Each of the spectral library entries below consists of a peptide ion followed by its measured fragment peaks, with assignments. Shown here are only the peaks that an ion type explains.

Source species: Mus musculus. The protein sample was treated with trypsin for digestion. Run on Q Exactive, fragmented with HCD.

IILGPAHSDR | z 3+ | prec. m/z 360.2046
127.087 | 14 "int GP-CO"
141.102 | 21 "int PA-CO"
143.118 | 9 "int LG-CO"
155.081 | 16 "int GP"
157.107 | 10 "y1-H2O"
158.093 | 22 "y1-NH3"
169.097 | 6 "int PA"
171.112 | 3 "int LG"
175.119 | 100 "y1"
199.181 | 46 "a2"
209.104 | 6 "int AH"
227.176 | 7 "b2"
248.616 | 5 "y4-H2O(2+)"
257.622 | 32 "y4(2+)"
293.140 | 9 "y5(2+)"
341.667 | 25 "y6(2+)"
370.178 | 32 "y7(2+)"
377.177 | 28 "y3"
514.237 | 41 "y4"
585.274 | 44 "y5"
682.330 | 11 "y6"
739.347 | 26 "y7"
852.435 | 3 "y8"
Confidence: 99%

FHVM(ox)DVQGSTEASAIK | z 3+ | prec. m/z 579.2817
120.081 | 22 "imm(F)"
129.102 | 39 "y1-H2O"
130.087 | 12 "y1-NH3"
147.113 | 37 "y1"
260.197 | 21 "y2"
266.123 | 6 "b4(2+)"
285.134 | 85 "b2"
331.234 | 8 "y3"
362.136 | 20 "int VM(ox)D"
384.203 | 42 "b3"
418.263 | 25 "y4"
489.303 | 32 "y5"
531.241 | 25 "b4"
582.267 | 21 "b5-CH4SO"
618.346 | 24 "y6"
646.265 | 100 "b5"
681.334 | 19 "b6-CH4SO"
717.338 | 23 "a6"
719.389 | 20 "y7"
745.329 | 36 "b6"
863.444 | 49 "y9"
Confidence: 99%

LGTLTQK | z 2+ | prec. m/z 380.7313
129.102 | 100 "y1-H2O"
130.086 | 37 "y1-NH3"
143.118 | 26 "a2"
147.113 | 49 "y1"
171.113 | 22 "b2"
244.166 | 14 "a3"
254.150 | 16 "b3-H2O"
257.160 | 14 "y2-H2O"
258.144 | 30 "y2-NH3"
272.160 | 10 "b3"
275.171 | 14 "y2"
376.219 | 33 "y3"
489.301 | 10 "y4"
590.347 | 12 "y5"
629.363 | 21 "y6-H2O"
647.372 | 38 "y6"
Confidence: 99%